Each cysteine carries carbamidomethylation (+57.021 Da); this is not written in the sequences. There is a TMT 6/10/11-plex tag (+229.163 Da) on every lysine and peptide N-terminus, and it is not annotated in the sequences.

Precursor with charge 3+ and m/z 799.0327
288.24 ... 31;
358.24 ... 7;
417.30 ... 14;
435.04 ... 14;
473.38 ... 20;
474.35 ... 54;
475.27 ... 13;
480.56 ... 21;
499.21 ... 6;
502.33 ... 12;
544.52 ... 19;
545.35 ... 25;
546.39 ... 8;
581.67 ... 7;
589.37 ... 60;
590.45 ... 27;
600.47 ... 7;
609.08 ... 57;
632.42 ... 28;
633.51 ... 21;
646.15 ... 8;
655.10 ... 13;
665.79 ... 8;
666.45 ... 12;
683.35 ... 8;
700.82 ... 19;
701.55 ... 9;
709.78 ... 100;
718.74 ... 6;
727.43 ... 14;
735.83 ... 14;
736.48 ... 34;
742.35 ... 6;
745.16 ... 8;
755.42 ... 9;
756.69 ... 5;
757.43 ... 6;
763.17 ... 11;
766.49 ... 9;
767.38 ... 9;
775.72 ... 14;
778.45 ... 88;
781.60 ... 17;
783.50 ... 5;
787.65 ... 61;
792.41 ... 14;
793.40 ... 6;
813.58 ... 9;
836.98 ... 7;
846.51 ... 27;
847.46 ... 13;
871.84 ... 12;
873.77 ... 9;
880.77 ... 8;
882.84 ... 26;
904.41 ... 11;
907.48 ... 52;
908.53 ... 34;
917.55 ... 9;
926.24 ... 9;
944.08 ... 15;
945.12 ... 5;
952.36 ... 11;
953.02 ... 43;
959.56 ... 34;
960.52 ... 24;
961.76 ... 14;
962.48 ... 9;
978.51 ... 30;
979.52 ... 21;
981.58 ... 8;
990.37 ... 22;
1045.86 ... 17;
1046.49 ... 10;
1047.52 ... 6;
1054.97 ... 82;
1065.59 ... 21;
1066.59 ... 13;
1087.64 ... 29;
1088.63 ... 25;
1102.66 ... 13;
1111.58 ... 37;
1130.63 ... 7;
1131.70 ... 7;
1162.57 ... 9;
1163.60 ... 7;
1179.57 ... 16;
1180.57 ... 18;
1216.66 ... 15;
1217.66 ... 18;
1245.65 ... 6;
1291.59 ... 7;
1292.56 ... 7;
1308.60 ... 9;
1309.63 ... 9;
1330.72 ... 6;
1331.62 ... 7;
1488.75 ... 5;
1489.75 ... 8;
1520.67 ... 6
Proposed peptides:
#1 QGSSPCLQENSADCSAGELR, very strong
Mods: only the fixed ones
Molecular formula: C91[13C]4H156N29[15N]O38S2
Mass error: +0.8 ppm
Bond coverage: 16 of 19
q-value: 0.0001
Species: Homo sapiens
Measured neutral mass: 2394.076 Da
Assignments:
288.24	y(2)
417.30	y(3)
474.35	y(4)
545.35	y(5)
632.42	y(6)
792.41	y(7)
907.48	y(8)
978.51	y(9)
1065.59	y(10)
1179.57	y(11)
1308.60	y(12)
655.10	y(12)^2+
718.74	y(13)^2+
775.72	y(14)^2+
358.24	b(1)
502.33	b(3)
589.37	b(4)
846.51	b(6)
959.56	b(7)
1087.64	b(8)
1216.66	b(9)
609.08	b(9)^2+
1330.72	b(10)
709.78	b(11)^2+
1488.75	b(12)
745.16	b(12)^2+
926.24	b(15)^2+
1162.57	y(11)-NH3
1291.59	y(12)-NH3
475.27	y(4) isotope
546.39	y(5) isotope
847.46	b(6) isotope
908.53	y(8) isotope
979.52	y(9) isotope
1066.59	y(10) isotope
1163.60	y(11)-NH3 isotope
1292.56	y(12)-NH3 isotope
1309.63	y(12) isotope

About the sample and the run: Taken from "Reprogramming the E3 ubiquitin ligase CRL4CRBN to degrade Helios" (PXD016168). Source organism: Homo sapiens. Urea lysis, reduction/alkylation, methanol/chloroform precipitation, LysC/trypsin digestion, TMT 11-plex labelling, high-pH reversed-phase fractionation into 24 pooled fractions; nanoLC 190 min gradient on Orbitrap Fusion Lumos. Recorded for this sample: run type: fraction series; strain: Jurkat; material: cells; health: T-cell acute lymphoblastic leukemia cell line; time: 4 hours; tmt channels: vehicle (DMSO) x3, ALV1 1 µM, ALV2 1 µM; fraction: 14. The digest was prepared with trypsin. The spectra come from Orbitrap Fusion Lumos, and fragmentation was by CID. MS2 resolution: low (0.5 m/z tolerance).